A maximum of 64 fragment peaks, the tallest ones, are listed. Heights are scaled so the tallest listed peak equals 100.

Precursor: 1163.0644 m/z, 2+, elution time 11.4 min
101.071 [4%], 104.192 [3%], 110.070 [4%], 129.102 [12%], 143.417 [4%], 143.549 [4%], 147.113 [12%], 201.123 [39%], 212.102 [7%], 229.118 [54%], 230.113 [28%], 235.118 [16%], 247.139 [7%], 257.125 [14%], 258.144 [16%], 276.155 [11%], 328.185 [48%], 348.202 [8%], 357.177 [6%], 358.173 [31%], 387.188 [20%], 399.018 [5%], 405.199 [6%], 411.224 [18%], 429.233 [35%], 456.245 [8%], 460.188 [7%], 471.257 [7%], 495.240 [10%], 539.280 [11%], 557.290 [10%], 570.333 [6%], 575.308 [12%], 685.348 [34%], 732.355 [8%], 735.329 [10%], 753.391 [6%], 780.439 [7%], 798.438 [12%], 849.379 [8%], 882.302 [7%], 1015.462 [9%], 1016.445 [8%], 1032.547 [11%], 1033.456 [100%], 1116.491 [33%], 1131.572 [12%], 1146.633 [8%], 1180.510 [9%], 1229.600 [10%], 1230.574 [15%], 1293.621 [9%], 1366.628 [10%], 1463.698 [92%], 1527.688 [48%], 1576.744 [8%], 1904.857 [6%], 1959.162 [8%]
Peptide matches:
  DLVTQQLPHLM[Oxidation]PSNC[Carbamidomethyl]GLEEK (99%)
Mods: oxidation on M11 and carbamidomethylation on C15
Molecular formula: C98H161N27O34S2
Calculated monoisotopic mass: 2324.1141 Da
Error: +0.1 ppm
Matched intensity: 85%
Backbone bonds with an ion: 15 of 19
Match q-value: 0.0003
Stretches of unproven order: D1-L2, P8-H9, P12-S13, G16-L17
Fragment matches:
101.071 [4%] = immonium Q, 104.192 [3%] = ?, 110.070 [4%] = immonium H, 129.102 [12%] = y1-H2O, 143.417 [4%] = ?, 143.549 [4%] = ?, 147.113 [12%] = y1, 201.123 [39%] = a2, 212.102 [7%] = internal-TQ-H2O, 229.118 [54%] = b2, 230.113 [28%] = internal-TQ, 235.118 [16%] = internal-PH, 247.139 [7%] = ?, 257.125 [14%] = internal-QQ, 258.144 [16%] = y2-H2O, 276.155 [11%] = y2, 328.185 [48%] = b3, 348.202 [8%] = internal-LPH, 357.177 [6%] = ?, 358.173 [31%] = internal-TQQ, 387.188 [20%] = y3-H2O, 399.018 [5%] = ?, 405.199 [6%] = y3, 411.224 [18%] = b4-H2O, 429.233 [35%] = b4, 456.245 [8%] = ?, 460.188 [7%] = internal-C[Carbamidomethyl]GLE, 471.257 [7%] = internal-TQQL, 495.240 [10%] = internal-PHLM[Oxidation], 539.280 [11%] = b5-H2O, 557.290 [10%] = b5, 570.333 [6%] = ?, 575.308 [12%] = y5, 685.348 [34%] = b6, 732.355 [8%] = ?, 735.329 [10%] = y6, 753.391 [6%] = ?, 780.439 [7%] = b7-H2O, 798.438 [12%] = b7, 849.379 [8%] = y7, 882.302 [7%] = ?, 1015.462 [9%] = y9-H2O, 1016.445 [8%] = y9-NH3, 1032.547 [11%] = b9, 1033.456 [100%] = y9, 1116.491 [33%] = y10-CH4SO, 1131.572 [12%] = ?, 1146.633 [8%] = ?, 1180.510 [9%] = y10, 1229.600 [10%] = ?, 1230.574 [15%] = ?, 1293.621 [9%] = ?, 1366.628 [10%] = ?, 1463.698 [92%] = y13-CH4SO, 1527.688 [48%] = y13, 1576.744 [8%] = ?, 1904.857 [6%] = ?, 1959.162 [8%] = ?

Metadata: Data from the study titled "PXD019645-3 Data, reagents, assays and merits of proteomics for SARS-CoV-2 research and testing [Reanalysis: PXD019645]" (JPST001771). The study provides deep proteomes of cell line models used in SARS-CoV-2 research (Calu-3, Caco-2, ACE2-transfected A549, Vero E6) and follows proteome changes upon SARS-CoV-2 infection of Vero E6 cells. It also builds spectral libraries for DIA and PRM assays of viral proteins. Experimental condition: material: cells. Cleavage enzyme: trypsin. Which instrument? Orbitrap Fusion Lumos.